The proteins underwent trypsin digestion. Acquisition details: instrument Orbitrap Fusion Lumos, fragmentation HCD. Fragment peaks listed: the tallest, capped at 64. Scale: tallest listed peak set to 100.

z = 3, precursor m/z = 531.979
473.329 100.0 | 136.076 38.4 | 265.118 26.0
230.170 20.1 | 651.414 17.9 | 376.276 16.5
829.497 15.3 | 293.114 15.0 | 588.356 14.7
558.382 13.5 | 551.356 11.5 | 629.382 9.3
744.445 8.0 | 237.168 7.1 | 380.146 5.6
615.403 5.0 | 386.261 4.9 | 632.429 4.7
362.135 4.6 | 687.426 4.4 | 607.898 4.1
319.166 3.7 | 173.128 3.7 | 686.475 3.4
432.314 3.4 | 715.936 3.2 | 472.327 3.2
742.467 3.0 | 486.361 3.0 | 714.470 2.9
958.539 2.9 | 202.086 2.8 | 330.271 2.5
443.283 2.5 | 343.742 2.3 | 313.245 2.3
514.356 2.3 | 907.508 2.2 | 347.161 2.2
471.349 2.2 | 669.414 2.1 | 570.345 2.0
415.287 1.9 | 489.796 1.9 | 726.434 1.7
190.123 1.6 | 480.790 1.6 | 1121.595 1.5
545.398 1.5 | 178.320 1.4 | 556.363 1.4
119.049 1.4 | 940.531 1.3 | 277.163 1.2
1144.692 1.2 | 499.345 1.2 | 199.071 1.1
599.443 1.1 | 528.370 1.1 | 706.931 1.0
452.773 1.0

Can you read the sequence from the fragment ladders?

Charge 3+ and m/z 531.979 put the neutral mass of the precursor at 1592.915 Da.

y ions read from the C-terminal end; the starting point is water plus a proton (19.018):
y1 376.276: +357.258 = K(+229.16)
y2 473.329: +97.053 = P
y3 588.356: +115.027 = D
y4 687.426: +99.070 = V
y5 744.445: +57.019 = G
From: last y ion; to: whole peptide (MH+); difference: 849.48 = a gap (residues unknown)

The b series goes from the N-terminus, and its starting value is a proton (1.007):
b2 293.114: +292.107 = a gap, perhaps E + Y
b3 380.146: +87.032 = S
b 907.508: +527.362 = a gap (residues unknown)
b 1121.595: +214.087 = a gap, perhaps D + V
Final b -> MH+ less water: 454.32 = a gap, perhaps K(+229.16) + P

Between the cleavages of b 380.146 and y 744.445, by the precursor mass: 470.34 = a gap, perhaps K(+229.16) + L/I

That gives [292.107 Da]S[470.34 Da]GVDPK[TMT6plex]; these steps do not settle the rest.

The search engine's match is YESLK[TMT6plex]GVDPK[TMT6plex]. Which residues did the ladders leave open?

YE weighs 292.106, for the gap of 292.107.
LK[TMT6plex] weighs 470.342, for the gap of 470.34.
Whole peptide: calculated 1592.918 Da, measured 1592.915.

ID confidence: confident, 99%
Matched peaks:
imm. Y 136.076
whole tag 230.170
y2^2+ 237.168
a2 265.118
b2 293.114
b3-H2O 362.135
y1 376.276
b3 380.146
internal K[TMT6plex]G 415.287
internal LK[TMT6plex] 471.349
y2 473.329
internal K[TMT6plex]GV 514.356
internal LK[TMT6plex]G 528.370
y6^2+ 551.356
internal SLK[TMT6plex] 558.382
y3-H2O 570.345
y3 588.356
y7^2+ 607.898
internal SLK[TMT6plex]G 615.403
internal K[TMT6plex]GVD 629.382
y8^2+ 651.414
y4-H2O 669.414
y4 687.426
y9-H2O^2+ 706.931
y9^2+ 715.936
y5-H2O 726.434
y5 744.445
b6 907.508
b8 1121.595